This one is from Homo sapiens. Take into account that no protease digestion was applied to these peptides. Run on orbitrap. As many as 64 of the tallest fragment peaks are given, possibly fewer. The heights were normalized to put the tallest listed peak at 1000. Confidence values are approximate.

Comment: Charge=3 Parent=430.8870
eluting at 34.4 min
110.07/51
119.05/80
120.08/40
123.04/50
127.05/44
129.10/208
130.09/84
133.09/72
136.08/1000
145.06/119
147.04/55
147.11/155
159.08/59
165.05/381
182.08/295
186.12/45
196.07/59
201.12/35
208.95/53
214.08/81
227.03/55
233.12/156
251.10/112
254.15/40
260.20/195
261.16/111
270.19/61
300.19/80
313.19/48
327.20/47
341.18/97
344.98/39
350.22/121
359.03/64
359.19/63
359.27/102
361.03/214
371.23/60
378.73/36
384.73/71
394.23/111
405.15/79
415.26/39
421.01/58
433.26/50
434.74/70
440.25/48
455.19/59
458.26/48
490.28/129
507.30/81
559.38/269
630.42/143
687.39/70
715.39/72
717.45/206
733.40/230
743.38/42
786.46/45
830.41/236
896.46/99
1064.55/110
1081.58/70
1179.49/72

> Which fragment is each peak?
182.08 = y1+, 270.19 = b2+, 433.26 = b3+, 490.28 = b4+, 733.40 = b6+, 896.46 = b7+, 715.39 = b6-H2O+, 136.08 = imm(Y)

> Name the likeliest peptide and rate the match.
1. RLYGKDYNVY (prob. 0.99)

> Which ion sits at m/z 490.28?
Assignment for m/z 490.28: b4+, i.e. the first 4 residues (RLYG), charge 1+.

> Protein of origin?
Ectonucleoside triphosphate diphosphohydrolase 1 (ENTPD1, P49961), residues 240 to 249.

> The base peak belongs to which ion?
mz=136.08; ion=imm(Y); description=the immonium ion of tyrosine

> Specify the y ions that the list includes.
y1.